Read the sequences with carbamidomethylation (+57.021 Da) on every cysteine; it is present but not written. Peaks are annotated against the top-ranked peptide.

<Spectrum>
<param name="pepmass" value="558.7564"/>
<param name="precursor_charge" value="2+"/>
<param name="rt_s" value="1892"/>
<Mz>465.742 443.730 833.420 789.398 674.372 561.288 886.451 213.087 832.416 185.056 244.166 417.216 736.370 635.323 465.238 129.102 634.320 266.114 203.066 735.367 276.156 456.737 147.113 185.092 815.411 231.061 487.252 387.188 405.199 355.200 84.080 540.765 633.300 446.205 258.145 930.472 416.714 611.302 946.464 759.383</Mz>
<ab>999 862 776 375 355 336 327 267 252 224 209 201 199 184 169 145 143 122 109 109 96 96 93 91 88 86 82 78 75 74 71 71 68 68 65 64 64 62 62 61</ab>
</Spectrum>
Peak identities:
| m/z | ion |
|---|---|
| 147.113 | y1 |
| 276.156 | y2 |
| 405.199 | y3 |
| 561.288 | y5 |
| 674.372 | y6 |
| 789.398 | y7 |
| 886.451 | y8 |
| 443.730 | y8++ |
| 231.061 | b2 |
| 129.102 | y1-H2O |
| 258.145 | y2-H2O |
| 387.188 | y3-H2O |
| 203.066 | a2 |
| 611.302 | int. PDLGVE |
| 84.080 | Imm-K-NH3 |
Leading candidate: DDPDLGVEEK
Match confidence: 0.99
Also possible: none found
Calculated monoisotopic mass: 1115.4982 Da; Backbone bonds with an ion: 7 of 9; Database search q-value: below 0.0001; Source protein: Ascorbate transporter (KIW84_045294, A0A9D4XMV0); Stretches of unproven order: G6-V7
Probably mixed in: EGPPTFDQPK, 2+, precursor 558.27. Ions: y2 244.166, y4 487.252, y5 634.320, y6 735.367, y7 832.416

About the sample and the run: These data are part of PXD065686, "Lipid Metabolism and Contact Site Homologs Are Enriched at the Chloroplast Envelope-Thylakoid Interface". The sample originates from Lathyrus oleraceus. Protein cleavage by trypsin. The experiment used Orbitrap Eclipse as its mass spectrometer.